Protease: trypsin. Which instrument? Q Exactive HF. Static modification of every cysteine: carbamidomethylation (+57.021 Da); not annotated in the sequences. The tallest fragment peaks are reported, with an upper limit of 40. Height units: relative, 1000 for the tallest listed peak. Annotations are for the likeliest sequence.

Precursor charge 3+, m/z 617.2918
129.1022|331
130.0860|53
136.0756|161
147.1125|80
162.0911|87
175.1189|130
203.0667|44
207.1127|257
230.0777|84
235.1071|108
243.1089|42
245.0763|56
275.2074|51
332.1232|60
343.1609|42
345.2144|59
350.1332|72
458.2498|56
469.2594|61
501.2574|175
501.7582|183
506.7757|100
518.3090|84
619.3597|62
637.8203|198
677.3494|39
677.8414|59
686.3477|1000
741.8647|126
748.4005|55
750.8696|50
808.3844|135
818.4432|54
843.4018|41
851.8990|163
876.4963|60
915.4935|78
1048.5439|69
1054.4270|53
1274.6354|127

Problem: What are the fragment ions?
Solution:
m/z 175.12: y1 +R
m/z 518.31: y4 +PFV
m/z 619.36: y5 +T
m/z 748.40: y6 +E
m/z 876.50: y7 +K
m/z 1048.54: y9 +GD
m/z 1274.64: y11 +PE
m/z 637.82: y11++
m/z 686.35: y12++ +P
m/z 750.87: y13++ +E
m/z 808.38: y14++ +D
m/z 851.90: y15++ +S
m/z 235.11: b2 +FS
m/z 350.13: b3 +D
m/z 677.35: y12-H2O++
m/z 677.84: y12-NH3++
m/z 741.86: y13-H2O++
m/z 332.12: b3-H2O
m/z 207.11: a2
m/z 203.07: internal SD
m/z 245.08: internal DE

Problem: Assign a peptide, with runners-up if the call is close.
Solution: FSDEPPEGDKETPFVR
Estimated confidence: high, 99%

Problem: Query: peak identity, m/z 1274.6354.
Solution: m/z: 1274.6354 | Ion: y11 | Description: the last 11 residues (PEGDKETPFVR), charge 1+

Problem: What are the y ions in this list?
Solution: y1, y4, y5, y6, y7, y9, y11, y12, y13, y14 and y15.